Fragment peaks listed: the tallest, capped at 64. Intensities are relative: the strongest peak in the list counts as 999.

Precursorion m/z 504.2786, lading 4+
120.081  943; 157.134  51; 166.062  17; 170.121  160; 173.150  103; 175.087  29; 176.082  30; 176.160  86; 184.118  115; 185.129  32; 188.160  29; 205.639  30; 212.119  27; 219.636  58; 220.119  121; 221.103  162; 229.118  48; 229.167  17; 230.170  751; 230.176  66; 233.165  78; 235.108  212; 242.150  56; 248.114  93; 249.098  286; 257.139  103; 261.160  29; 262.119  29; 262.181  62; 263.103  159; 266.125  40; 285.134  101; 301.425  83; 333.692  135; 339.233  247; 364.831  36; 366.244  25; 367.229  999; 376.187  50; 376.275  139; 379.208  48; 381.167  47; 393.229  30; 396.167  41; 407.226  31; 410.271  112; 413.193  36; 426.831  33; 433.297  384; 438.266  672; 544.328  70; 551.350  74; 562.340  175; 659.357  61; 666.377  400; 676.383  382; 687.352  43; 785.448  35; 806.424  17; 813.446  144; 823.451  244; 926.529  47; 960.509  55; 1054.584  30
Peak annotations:
y1	376.275
y2	433.297
y3	562.340
y4	676.383
y5	823.451
y6	960.509
b1	367.229
b1(2+)	184.118
b2	438.266
b2(2+)	219.636
b3	551.350
b4	666.377
b4(2+)	333.692
b5	813.446
b5(2+)	407.226
b6	926.529
b7	1054.584
y3-H2O	544.328
y4-NH3	659.357
y5-NH3	806.424
a1	339.233
a2	410.271
a5	785.448
internal AL-CO	157.134
internal AL	185.129
internal LD	229.118
internal FI-CO	233.165
internal DF-CO	235.108
internal IQ	242.150
internal HF-CO	257.139
internal FI	261.160
internal FN	262.119
internal DF	263.103
internal QH	266.125
internal HF	285.134
internal LDF	376.187
internal IQH	379.208
internal QHF	413.193
Imm-F	120.081
whole tag	230.170
Interpretation: [TMT6plex]-HALDFIQHFNEGK[TMT6plex]
Chance of being right: 0.99
Not ruled out: -
Modified residues: a TMT 6/10/11-plex tag on the N-terminus and a TMT 6/10/11-plex tag on K13 | Molecular formula: C87[13C]8H142N22[15N]2O24 | Share of listed intensity explained: 82% | Backbone bonds with an ion: 12 of 12 | Protein match: Aspartoacylase (Aspa, Q8R3P0) | Protein positions: 200-212 | Species: Mus musculus | Order not shown by the fragments: none

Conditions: The sample originates from Mus musculus. The sample: run type: fraction series; material: hippocampus; time: 12 months of age; extract: RIPA-insoluble fraction (8 M urea, 2% SDS); tmt mix: wild type and N40K transgenic; fraction: 25. The protein sample was treated with trypsin for digestion. Spectra were recorded on Q Exactive HF using HCD fragmentation.